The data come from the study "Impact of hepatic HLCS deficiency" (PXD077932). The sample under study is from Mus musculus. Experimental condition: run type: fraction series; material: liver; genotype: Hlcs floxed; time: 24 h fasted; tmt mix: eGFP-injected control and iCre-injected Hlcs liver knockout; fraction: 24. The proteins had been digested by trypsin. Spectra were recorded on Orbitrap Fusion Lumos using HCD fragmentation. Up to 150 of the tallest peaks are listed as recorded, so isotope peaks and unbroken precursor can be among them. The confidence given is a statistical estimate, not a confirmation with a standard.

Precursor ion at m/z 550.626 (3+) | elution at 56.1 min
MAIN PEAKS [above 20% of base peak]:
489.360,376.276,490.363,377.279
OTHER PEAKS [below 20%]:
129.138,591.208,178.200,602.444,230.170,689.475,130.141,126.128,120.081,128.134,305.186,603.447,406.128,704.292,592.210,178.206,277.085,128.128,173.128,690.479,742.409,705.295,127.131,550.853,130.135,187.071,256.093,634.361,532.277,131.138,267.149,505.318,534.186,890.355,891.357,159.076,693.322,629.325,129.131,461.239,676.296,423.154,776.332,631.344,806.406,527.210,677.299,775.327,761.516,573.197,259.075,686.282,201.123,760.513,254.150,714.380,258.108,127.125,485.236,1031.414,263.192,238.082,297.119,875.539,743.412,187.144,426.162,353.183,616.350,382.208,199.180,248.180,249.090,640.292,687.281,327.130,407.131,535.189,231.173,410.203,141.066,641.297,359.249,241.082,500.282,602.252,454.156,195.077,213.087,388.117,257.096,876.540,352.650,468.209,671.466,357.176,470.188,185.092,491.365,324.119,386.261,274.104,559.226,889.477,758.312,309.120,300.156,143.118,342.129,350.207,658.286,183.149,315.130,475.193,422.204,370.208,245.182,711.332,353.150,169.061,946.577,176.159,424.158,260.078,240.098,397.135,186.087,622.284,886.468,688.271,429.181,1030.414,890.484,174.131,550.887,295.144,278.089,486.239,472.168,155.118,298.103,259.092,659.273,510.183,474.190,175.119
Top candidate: M(ox)EEQGLADASLLK(tmt) 0.99
Mods: oxidation on M1 and a TMT 6/10/11-plex tag on K13
Intensity explained: 74%
Cleavages seen: 11 of 12
Organism: Mus musculus
Neutral mass: 1648.856 Da
Annotated peaks: 376.276 y1, 489.360 y2, 245.182 y2++, 602.444 y3, 689.475 y4, 760.513 y5, 875.539 y6, 946.577 y7, 277.085 b2, 406.128 b3, 534.186 b4, 591.208 b5, 704.292 b6, 775.327 b7, 890.355 b8, 359.249 y1-NH3, 671.466 y4-H2O, 213.087 b2-CH4SO, 259.075 b2-H2O, 342.129 b3-CH4SO, 388.117 b3-H2O, 470.188 b4-CH4SO, 527.210 b5-CH4SO, 573.197 b5-H2O, 640.292 b6-CH4SO, 686.282 b6-H2O, 711.332 b7-CH4SO, 1030.414 b10-H2O, 249.090 a2, 676.296 a6, 141.066 int(AS-H2O), 159.076 int(AS), 173.128 int(SL-CO), 186.087 int(QG), 187.071 int(AD), 201.123 int(SL), 240.098 int(EQ-H2O), 241.082 int(EE-H2O), 256.093 int(DAS-H2O), 258.108 int(EQ), 259.092 int(EE), 274.104 int(DAS), 297.119 int(EQG-H2O), 300.156 int(LAD), 315.130 int(EQG), 357.176 int(GLAD), 370.208 int(QGLA), 230.170 intact tag, 126.128 reporter ion, 127.125 reporter ion, 127.131 reporter ion, 128.128 reporter ion, 128.134 reporter ion, 129.131 reporter ion, 129.138 reporter ion, 130.135 reporter ion, 130.141 reporter ion, 131.138 reporter ion, 174.131 int(SL-CO) 13C, 231.173 intact tag 13C, 257.096 int(DAS-H2O) 13C, 260.078 b2-H2O 13C, 278.089 b2 13C, 377.279 y1 13C, 407.131 b3 13C, 490.363 y2 13C, 491.365 y2 13C2, 535.189 b4 13C, 592.210 b5 13C, 603.447 y3 13C, 677.299 a6 13C, 687.281 b6-H2O 13C, 690.479 y4 13C, 705.295 b6 13C, 876.540 y6 13C, 891.357 b8 13C